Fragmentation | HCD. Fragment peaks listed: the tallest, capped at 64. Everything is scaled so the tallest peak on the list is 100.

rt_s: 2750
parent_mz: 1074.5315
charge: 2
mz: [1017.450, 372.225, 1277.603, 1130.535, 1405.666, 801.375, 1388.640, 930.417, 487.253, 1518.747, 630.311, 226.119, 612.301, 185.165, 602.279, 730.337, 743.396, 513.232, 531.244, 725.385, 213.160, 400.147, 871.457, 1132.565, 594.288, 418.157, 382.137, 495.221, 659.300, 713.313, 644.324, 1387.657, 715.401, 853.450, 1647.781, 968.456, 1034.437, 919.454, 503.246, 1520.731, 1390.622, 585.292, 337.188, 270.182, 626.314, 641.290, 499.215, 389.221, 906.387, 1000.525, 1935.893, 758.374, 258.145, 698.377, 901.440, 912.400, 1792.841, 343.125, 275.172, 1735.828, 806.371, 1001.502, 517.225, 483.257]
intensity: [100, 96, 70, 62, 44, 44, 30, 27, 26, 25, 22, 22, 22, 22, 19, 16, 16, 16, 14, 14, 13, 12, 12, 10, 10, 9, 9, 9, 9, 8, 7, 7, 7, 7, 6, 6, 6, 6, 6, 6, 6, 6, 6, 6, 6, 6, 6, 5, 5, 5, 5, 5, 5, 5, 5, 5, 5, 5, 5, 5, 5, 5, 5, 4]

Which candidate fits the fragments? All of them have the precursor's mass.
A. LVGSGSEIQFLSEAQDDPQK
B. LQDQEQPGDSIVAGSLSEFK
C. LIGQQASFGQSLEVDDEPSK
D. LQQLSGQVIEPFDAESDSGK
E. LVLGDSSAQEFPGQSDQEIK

A. b and y ions with a match: 20 for A, 0 for B, 1 for C, 0 for D and 8 for E.

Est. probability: 0.99
Fragment ions: a2 185.165, b2 213.160, int. PQ 226.119, y2-17 258.145, b3 270.182, y2 275.172, y3 372.225, int. IQF 389.221, b6-18 483.257, y4 487.253, y5 602.279, b7-18 612.301, b7 630.311, y6-17 713.313, a8 715.401, b8-18 725.385, y6 730.337, b8 743.396, y7 801.375, b9-18 853.450, b9 871.457, y8-18 912.400, y8 930.417, y18^2 968.456, b10-17 1001.502, y9 1017.450, y10 1130.535, y11 1277.603, y12-18 1387.657, y12-17 1388.640, y12 1405.666, y13 1518.747, y14 1647.781, y18 1935.893